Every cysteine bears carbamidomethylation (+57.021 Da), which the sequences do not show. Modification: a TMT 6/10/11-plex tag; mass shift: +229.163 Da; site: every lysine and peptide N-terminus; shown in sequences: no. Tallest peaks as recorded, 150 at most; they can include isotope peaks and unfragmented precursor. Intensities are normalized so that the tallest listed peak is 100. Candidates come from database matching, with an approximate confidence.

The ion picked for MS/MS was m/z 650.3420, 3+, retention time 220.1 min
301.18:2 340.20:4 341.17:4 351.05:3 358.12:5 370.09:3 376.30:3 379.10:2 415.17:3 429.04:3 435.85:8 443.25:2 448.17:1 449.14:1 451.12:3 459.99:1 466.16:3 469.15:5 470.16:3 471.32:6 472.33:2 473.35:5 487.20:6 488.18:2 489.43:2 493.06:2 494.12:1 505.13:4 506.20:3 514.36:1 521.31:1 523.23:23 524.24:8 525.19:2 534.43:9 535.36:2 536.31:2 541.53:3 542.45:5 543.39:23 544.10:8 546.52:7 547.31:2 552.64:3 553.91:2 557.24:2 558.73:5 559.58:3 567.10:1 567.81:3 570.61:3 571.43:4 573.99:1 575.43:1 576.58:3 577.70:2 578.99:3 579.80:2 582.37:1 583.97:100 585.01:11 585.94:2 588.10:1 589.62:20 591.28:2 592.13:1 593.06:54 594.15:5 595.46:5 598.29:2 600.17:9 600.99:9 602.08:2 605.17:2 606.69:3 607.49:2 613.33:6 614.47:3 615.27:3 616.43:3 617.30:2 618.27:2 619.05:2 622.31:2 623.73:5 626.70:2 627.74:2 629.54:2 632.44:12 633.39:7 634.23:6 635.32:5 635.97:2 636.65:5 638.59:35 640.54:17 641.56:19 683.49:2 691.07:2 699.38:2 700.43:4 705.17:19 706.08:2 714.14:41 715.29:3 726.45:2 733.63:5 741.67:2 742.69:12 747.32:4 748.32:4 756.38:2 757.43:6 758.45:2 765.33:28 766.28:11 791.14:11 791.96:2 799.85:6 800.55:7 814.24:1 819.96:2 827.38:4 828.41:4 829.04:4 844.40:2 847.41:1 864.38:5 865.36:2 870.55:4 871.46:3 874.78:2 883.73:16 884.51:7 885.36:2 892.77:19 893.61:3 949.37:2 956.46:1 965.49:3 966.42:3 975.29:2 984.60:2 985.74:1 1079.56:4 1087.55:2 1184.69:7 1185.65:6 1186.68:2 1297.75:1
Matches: {"AAVAASGLNTVLEGDGQF": "fairly confident"}
Mods: only the fixed ones; Elemental formula: C82[13C]4H138N21[15N]O29; Matched intensity: 51%; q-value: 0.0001; From protein: Transforming growth factor-beta-induced protein ig-h3 (Tgfbi, D4A8G5); Position in protein: 258-275; Species: Rattus norvegicus; Measured neutral mass: 1948.004 Da; Peptide ends: one end was not made by the enzyme; Order taken from the database: A1-V3, L12-E13, D15-Q17
Fragment annotation:
435.85 → b8^2
466.16 → y4
471.32 → b3
472.33 → b3+i
523.23 → y5
534.43 → b10-18^2
542.45 → b4
543.39 → b10^2
583.97 → b11-18^2
593.06 → b11^2
613.33 → b5
640.54 → b12-18^2
700.43 → b6
705.17 → b13-18^2
714.14 → b13^2
742.69 → b14^2
757.43 → b7
758.45 → b7+i
765.33 → y7
766.28 → y7+i
791.14 → b15-18^2
864.38 → y8
865.36 → y8+i
870.55 → b8
883.73 → b17-18^2
892.77 → b17^2
965.49 → y9
1079.56 → y10
1184.69 → b11
1185.65 → b11+i

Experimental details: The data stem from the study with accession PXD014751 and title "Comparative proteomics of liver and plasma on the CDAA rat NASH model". Sample organism: Rattus norvegicus. Recorded for this sample: strain: Han Wistar (RjHan:WI); time: 12 weeks on diet; diet: CDAA and CSAA animals mixed in one TMT plex. The digesting enzyme was trypsin. Instrument: Orbitrap Fusion Lumos (fragmentation by CID). Fragment masses are of low resolution, good to about 0.5 m/z.